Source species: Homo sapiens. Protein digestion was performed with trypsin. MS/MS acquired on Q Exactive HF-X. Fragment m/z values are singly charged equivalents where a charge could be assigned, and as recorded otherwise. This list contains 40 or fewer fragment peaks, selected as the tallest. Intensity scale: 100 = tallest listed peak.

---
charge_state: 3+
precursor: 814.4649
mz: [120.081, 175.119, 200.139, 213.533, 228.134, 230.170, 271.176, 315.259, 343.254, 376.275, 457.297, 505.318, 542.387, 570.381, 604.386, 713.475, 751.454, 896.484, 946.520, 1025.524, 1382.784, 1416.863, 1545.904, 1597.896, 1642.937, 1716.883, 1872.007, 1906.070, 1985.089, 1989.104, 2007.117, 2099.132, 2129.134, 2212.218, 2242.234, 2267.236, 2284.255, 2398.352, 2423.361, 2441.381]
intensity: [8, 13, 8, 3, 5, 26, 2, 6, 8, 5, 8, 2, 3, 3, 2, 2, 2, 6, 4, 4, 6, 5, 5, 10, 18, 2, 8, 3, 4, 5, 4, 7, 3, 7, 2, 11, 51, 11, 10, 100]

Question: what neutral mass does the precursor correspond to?
In daltons, 2440.373, from (m/z − 1.00728) × 3.

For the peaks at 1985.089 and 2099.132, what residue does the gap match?
They sit 114.043 apart, and that matches asparagine (N) (residue mass 114.043).

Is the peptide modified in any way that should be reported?
Yes. On the peptide: a TMT 6/10/11-plex tag on the N-terminus and a TMT 6/10/11-plex tag on K9.

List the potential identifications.
(+229.16)-LNLGGDFIK(+229.16)ESTATTFLR
Confidence in the match: 99%

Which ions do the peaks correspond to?
ion	m/z
y1	175.119
y8	896.484
y9	1025.524
y10	1382.784
y12	1642.937
y15	1872.007
y16	1985.089
y17	2099.132
b1	343.254
b2	457.297
b3	570.381
b7	946.520
b9	1416.863
b10	1545.904
b14	1906.070
b15	2007.117
y2-NH3	271.176
b15-H2O	1989.104
a1	315.259
a3	542.387
precursor	2441.381
int. LGG	228.134
F immonium	120.081
tag ion	230.170

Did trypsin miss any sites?
1: after K9.